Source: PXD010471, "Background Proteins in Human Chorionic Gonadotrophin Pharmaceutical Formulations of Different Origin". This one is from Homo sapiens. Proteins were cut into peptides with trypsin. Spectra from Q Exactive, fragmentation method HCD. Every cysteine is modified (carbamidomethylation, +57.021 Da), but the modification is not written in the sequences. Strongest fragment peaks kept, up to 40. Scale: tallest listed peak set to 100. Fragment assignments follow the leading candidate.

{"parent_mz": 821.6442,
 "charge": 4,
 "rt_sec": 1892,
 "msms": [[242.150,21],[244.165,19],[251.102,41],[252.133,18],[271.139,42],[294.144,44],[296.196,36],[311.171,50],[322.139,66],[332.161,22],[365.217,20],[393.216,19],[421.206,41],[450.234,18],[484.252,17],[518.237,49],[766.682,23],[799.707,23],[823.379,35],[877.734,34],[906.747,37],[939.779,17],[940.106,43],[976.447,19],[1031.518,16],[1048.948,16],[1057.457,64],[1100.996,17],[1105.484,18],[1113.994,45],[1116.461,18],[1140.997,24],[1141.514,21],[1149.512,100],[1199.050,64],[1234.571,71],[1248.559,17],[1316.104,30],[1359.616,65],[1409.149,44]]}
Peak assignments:
244.165	y(2)
518.237	y(5)
1057.457	y(18)(2+)
1113.994	y(19)(2+)
1149.512	y(20)(2+)
766.682	y(20)(3+)
1199.050	y(21)(2+)
799.707	y(21)(3+)
823.379	y(22)(3+)
1316.104	y(23)(2+)
877.734	y(23)(3+)
1359.616	y(24)(2+)
906.747	y(24)(3+)
1409.149	y(25)(2+)
939.779	y(25)(3+)
271.139	b(3)
1048.948	y(18)-17(2+)
1105.484	y(19)-17(2+)
1140.997	y(20)-17(2+)
450.234	b(5)-17
242.150	internal AVA
251.102	internal SY
296.196	internal PVV
311.171	internal VNP
322.139	internal SYA
421.206	internal VSYA
940.106	y(25)(3+) 13C
Proposed sequence: GVNPVVSYAVALSCQCALCRRSTTDCGGPK
Est. probability: 0.90
Precursor error: +3.4 ppm
Intensity explained: 77%
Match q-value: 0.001
Measured neutral mass: 3282.548 Da